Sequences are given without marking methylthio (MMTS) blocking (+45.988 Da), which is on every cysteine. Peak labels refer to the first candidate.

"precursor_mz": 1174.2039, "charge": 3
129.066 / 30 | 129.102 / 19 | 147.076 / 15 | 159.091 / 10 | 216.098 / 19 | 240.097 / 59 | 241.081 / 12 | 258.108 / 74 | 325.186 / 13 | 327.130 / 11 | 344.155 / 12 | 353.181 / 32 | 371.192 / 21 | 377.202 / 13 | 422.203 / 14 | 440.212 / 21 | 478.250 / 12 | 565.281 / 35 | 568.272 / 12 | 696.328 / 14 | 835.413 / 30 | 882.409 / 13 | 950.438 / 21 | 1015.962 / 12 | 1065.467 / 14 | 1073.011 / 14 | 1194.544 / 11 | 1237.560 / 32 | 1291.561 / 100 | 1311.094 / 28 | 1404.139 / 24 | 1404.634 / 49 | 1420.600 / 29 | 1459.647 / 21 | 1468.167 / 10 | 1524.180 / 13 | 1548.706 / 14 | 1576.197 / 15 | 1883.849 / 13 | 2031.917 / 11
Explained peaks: y3 = 377.202, y4 = 478.250, y5 = 565.281, y8 = 835.413, y9 = 950.438, y10 = 1065.467, y12 = 1291.561, y13 = 1420.600, y14 = 1548.706, y17 = 1883.849, y18++ = 1015.962, y22++ = 1237.560, y23++ = 1311.094, y24++ = 1404.139, y25++ = 1468.167, b2 = 258.108, b3 = 371.192, y1-H2O = 129.102, y25-NH3++ = 1459.647, b2-H2O = 240.097, b2-NH3 = 241.081, b3-H2O = 353.181, b4-H2O = 440.212, b5-H2O = 568.272, b6-H2O = 696.328, b7-H2O = 882.409, int(SQ) = 216.098, int(SQQ) = 344.155, W immonium = 159.091, y24++ iso1 = 1404.634
Top candidate: EQLSQQWFSQDIFSTFKEPEDDNGVSTTEK
Posterior probability: 99%
PTMs: none | Monoisotopic mass: 3519.5954 Da | Mass error: -1.6 ppm | Matched intensity: 84% | Backbone bonds with an ion: 17 of 29 | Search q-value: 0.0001 | Protein: Putative rRNA methyltransferase (AXG93_1774s1070, A0A176W1Q6) | Protein's organism: Marchantia polymorpha | Order not shown by the fragments: E1-Q2, S4-Q5, S9-I12, S14-F16, P19-E20, N23-V25, T28-K30

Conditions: The sample is from Marchantia polymorpha. Cleavage enzyme: trypsin. The mass spectrometer used was Orbitrap Exploris 480, with HCD as the fragmentation method.